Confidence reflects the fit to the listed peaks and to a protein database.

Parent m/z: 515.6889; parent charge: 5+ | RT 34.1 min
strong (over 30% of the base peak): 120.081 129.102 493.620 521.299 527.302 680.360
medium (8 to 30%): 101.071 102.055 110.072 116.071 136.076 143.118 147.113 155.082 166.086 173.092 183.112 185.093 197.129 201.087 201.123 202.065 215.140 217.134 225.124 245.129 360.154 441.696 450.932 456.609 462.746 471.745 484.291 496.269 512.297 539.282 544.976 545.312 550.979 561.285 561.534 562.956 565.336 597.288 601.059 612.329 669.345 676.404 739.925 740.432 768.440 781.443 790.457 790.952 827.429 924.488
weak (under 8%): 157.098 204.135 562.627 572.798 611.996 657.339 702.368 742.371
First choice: unidentified
Observed mass: 2573.408 Da

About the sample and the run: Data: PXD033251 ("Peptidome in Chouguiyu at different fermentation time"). Derived from Siniperca chuatsi. Fish homogenised in 0.01 M HCl, ethanol precipitation of protein, desalting, lyophilisation, Oasis HLB and MCX cleanup; Easy-nLC 1200 C18 90 min gradient, Q Exactive HF-X positive mode, m/z 350-1500, data-dependent top-20 MS/MS. Sample conditions: material: fermented fish (Chouguiyu); treatment: spontaneous fermentation; time: 8 days fermentation; extract: peptide extract (0.01 M HCl, ethanol deproteinised). There was no protease digestion in this experiment. For these spectra the fragmentation method was HCD.